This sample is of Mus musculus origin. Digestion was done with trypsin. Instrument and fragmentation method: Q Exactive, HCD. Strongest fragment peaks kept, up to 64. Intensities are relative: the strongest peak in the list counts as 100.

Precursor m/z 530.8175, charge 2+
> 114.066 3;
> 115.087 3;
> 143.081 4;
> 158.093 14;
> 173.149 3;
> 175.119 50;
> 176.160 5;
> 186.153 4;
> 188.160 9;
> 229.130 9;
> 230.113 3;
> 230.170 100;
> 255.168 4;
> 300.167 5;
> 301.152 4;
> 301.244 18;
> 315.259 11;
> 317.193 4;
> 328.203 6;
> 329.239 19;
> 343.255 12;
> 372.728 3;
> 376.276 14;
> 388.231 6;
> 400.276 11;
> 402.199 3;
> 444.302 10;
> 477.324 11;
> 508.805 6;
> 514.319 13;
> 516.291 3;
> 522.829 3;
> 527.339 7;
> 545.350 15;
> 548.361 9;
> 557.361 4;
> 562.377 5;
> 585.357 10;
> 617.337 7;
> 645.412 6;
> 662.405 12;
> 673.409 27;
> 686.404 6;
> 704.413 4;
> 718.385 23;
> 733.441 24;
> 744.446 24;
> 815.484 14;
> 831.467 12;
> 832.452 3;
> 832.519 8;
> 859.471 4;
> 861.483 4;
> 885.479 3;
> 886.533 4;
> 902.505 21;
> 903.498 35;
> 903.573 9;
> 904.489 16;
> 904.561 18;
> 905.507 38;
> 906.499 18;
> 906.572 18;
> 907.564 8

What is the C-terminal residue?
R = arginine.

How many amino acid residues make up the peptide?
8 amino acid residues.

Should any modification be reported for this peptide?
Yes, report a TMT 6/10/11-plex tag on the N-terminus.

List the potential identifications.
{"(tmt)-LTTQAAAR": "near certain"}

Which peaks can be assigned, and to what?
[(175.119, "y1 +R"), (317.193, "y3 +AA"), (388.231, "y4 +A"), (516.291, "y5 +Q"), (617.337, "y6 +T"), (718.385, "y7 +T"), (343.255, "b1 +(tmt)-L"), (444.302, "b2 +T"), (545.350, "b3 +T"), (673.409, "b4 +Q"), (744.446, "b5 +A"), (815.484, "b6 +A"), (158.093, "y1-NH3"), (229.130, "y2-NH3"), (300.167, "y3-NH3"), (527.339, "b3-H2O"), (315.259, "a1"), (645.412, "a4"), (301.152, "int TQA"), (402.199, "int TTQA"), (230.170, "intact tag")]

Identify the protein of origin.
Triadin (Trdn, E9Q9K5), residues 360 to 367.

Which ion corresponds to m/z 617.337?
It is y6 at m/z 617.337: the last 6 residues (TQAAAR), charge 1+.